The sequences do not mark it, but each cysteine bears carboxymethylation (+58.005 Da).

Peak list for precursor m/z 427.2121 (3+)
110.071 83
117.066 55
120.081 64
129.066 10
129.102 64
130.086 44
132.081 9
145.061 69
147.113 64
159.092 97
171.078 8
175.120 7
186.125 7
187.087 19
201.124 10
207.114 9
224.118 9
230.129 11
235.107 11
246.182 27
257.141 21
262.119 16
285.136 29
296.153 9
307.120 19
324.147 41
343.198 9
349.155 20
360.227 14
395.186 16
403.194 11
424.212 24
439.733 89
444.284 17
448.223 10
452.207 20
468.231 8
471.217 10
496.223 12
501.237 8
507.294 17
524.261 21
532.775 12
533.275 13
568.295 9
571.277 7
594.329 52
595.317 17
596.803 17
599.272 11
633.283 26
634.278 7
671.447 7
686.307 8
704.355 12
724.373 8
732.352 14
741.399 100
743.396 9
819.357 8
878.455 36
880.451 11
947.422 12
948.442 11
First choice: SGAWHFSFNVK - 0.99
Share of listed intensity explained: 79%
Bond coverage: 10 of 10
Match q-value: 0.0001
Protein: Band 4.1-like protein 3 (EPB41L3, Q9Y2J2)
Location: 177-187
Measured neutral mass: 1278.614 Da
Residues the ladder does not order: none
Annotated peaks:
- y1, 147.113
- y2, 246.182
- y3, 360.227
- y4, 507.294
- y5, 594.329
- y6, 741.399
- y7, 878.455
- y7++, 439.733
- y8++, 532.775
- y9++, 568.295
- y10++, 596.803
- b2, 145.061
- b6, 686.307
- y1-H2O, 129.102
- y1-NH3, 130.086
- y3-NH3, 343.198
- y6-NH3, 724.373
- y8-NH3++, 524.261
- a2, 117.066
- int GA, 129.066
- int FS-CO, 207.114
- int FS, 235.107
- int HF-CO, 257.141
- int FN, 262.119
- int HF, 285.136
- int WH-CO, 296.153
- int WH, 324.147
- int SFN, 349.155
- int AWH, 395.186
- int SFNV, 448.223
- int GAWH, 452.207
- int WHF, 471.217
- int FSFN, 496.223
- imm. H, 110.071
- imm. F, 120.081
- imm. W, 159.092
- y8++ isotope, 533.275

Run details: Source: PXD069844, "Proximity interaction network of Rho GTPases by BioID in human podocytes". Species sampled: Homo sapiens. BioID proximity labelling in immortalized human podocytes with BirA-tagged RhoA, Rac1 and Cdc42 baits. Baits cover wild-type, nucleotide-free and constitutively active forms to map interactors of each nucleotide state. The digestion used trypsin. Mass spectrometer: Orbitrap Fusion.